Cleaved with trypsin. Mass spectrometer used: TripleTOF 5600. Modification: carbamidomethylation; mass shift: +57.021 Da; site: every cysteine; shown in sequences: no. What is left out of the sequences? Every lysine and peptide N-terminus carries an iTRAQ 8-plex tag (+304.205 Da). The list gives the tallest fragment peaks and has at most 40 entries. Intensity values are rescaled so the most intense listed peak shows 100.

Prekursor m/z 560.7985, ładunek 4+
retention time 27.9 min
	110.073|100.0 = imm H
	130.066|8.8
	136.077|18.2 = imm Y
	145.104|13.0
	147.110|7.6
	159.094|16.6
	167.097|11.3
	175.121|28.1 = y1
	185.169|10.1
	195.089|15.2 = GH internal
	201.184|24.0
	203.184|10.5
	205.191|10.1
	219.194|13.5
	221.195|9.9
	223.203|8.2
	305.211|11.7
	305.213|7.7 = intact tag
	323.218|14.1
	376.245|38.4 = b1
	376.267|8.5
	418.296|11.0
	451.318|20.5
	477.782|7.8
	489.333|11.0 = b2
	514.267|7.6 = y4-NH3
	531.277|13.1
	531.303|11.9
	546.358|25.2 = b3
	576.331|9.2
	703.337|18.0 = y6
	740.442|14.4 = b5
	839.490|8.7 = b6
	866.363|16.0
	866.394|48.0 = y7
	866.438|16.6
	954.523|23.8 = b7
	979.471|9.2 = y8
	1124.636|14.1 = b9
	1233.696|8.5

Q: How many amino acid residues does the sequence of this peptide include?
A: 18 residues in total.

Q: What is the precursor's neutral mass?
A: By the relation M = (m/z − 1.00728) × 4, M is 2239.165 Da.

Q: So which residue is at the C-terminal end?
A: That is arginine (R).

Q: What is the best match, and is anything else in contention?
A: ALGHGVDLGHIYGDNLER
Posterior probability: 99%
Also possible: -

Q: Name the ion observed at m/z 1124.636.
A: The peak at m/z 1124.636 is the ion b9, which here means the first 9 residues (ALGHGVDLG), charge 1+.

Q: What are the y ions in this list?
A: y1, y6, y7 and y8.

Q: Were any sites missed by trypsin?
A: Zero missed sites.

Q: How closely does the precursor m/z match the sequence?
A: From the calculated m/z, 560.7986, an error of -0.2 ppm follows.